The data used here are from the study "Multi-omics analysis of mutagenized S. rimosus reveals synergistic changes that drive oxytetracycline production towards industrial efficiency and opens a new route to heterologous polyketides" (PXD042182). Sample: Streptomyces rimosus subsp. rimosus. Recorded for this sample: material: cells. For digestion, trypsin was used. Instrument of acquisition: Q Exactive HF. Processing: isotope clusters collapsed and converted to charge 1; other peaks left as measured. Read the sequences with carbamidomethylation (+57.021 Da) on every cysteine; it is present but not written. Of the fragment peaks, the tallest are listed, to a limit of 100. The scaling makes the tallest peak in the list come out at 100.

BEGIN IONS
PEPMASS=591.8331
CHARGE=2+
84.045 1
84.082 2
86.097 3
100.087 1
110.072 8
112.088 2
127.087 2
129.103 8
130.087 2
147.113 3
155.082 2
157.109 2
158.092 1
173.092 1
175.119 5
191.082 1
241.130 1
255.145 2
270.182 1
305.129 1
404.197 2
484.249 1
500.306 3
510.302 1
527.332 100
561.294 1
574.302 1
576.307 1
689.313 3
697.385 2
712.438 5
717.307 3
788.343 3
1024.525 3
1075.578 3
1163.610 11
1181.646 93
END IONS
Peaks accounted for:
- imm Q-NH3, 84.045
- imm K-NH3, 84.082
- imm L/I, 86.097
- y1-H2O+, 129.103
- y1-NH3+, 130.087
- y1+, 147.113
- y7+, 712.438
Suggested sequence: GGGGNKPVQAGLK
Confidence in the match: 60%